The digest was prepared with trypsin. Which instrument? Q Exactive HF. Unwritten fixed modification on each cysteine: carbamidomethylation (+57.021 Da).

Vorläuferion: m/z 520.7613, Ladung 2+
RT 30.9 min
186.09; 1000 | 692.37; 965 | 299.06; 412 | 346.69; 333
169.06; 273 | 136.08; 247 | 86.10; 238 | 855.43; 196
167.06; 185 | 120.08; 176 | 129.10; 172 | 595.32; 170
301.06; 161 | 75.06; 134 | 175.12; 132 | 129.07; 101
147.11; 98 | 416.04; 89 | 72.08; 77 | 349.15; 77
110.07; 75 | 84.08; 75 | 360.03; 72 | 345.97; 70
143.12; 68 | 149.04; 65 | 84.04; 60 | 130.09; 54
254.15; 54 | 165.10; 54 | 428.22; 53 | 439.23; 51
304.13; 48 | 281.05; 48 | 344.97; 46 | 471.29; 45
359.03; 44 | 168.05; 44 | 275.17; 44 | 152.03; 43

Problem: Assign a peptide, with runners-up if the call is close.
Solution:
* GQYPGVYTR [very strong, 99%]

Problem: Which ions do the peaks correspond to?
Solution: 186.09 -> b2+, 692.37 -> y6+, 346.69 -> y6++, 169.06 -> b2-NH3+, 136.08 -> imm. Y, 855.43 -> y7+, 595.32 -> y5+, 175.12 -> y1+, 72.08 -> imm. V, 349.15 -> b3+, 84.04 -> imm. Q-NH3, 254.15 -> PGV internal, 428.22 -> y7++, 439.23 -> y3+

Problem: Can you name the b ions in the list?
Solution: b2 and b3.

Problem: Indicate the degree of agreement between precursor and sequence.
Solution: The m/z should be 520.7616 in theory, so the error is -0.6 ppm.

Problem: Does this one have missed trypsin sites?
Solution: Zero.